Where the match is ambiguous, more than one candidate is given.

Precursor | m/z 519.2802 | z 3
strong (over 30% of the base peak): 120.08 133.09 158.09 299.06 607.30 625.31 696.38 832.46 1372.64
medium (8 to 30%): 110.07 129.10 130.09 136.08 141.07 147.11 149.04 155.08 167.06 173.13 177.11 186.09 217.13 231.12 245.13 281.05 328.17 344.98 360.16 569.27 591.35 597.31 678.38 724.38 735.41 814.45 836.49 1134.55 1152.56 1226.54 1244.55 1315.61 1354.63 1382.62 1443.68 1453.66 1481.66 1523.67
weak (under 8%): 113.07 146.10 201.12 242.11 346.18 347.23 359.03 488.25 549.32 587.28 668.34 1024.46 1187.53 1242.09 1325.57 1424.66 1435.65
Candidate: [+26.0157]-FADKHVPGSPFTVK
Confidence: 90%
Modifications: an acetaldehyde adduct on the N-terminus
Calculated mass: 1554.8195 Da
Precursor error: -0.4 ppm
Intensity explained: 48%
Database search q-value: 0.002
Precursor neutral mass: 1554.819 Da
Annotation: 110.07: imm. H; 120.08: imm. F; 129.10: y1-H2O; 130.09: y1-NH3; 146.10: a1; 147.11: y1; 217.13: a2; 242.11: int. PGS; 245.13: b2; 328.17: int. PFT-H2O; 346.18: int. PFT; 347.23: y3; 360.16: b3; 488.25: b4; 587.28: int. PGSPFT; 591.35: y5; 597.31: a5; 607.30: b5-H2O; 625.31: b5; 678.38: y6; 696.38: a6; 724.38: b6; 735.41: y7; 814.45: y8-H2O; 832.46: y8

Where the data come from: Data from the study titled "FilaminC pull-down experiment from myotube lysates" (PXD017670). The study's record names Homo sapiens and Mus musculus. Pull-down study testing whether FILIP1 and other myotube proteins bind differently to two filamin C (FLNc) fragments. His-tagged FLNc domains 1-3 and domains 18-21 on Ni-NTA beads were used as bait in lysates of differentiated mouse C2 myotubes, with empty beads as control; one gel band per lane was analysed. The sample: strain: C2 myotubes; material: myotube lysate pull-down eluate (gel band). Cleaved with trypsin. Acquisition was done on Q Exactive. Charge deconvolution was applied to those fragments whose charge was readable.